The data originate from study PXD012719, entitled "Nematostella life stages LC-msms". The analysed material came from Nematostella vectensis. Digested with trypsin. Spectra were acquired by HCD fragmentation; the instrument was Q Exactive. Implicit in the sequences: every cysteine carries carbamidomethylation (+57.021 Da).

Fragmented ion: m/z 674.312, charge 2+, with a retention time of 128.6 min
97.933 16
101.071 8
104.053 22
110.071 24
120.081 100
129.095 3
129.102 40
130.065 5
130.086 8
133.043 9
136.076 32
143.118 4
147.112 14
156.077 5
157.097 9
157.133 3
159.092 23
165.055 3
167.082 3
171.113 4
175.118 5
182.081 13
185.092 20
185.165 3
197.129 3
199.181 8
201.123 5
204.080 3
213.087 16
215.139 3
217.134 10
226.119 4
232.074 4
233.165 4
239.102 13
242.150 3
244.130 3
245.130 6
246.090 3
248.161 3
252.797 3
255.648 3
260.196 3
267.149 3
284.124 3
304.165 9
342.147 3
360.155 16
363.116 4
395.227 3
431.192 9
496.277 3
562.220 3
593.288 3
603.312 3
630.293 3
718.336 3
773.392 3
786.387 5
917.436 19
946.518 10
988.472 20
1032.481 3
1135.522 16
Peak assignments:
m/z 182.081: y1 +Y
m/z 239.102: y2 +G
m/z 630.293: y5 +PFF
m/z 786.387: y6 +R
m/z 917.436: y7 +M
m/z 988.472: y8 +A
m/z 213.087: b2 +DP
m/z 360.155: b3 +F
m/z 431.192: b4 +A
m/z 718.336: b6 +MR
m/z 342.147: b3-H2O
m/z 185.092: a2
m/z 217.134: internal PF-CO
m/z 245.130: internal PF
m/z 104.053: immonium M
m/z 120.081: immonium F
m/z 136.076: immonium Y
Putative IDs:
1. DPFAMRPFFGY: 0.99
Share of listed intensity explained: 50%
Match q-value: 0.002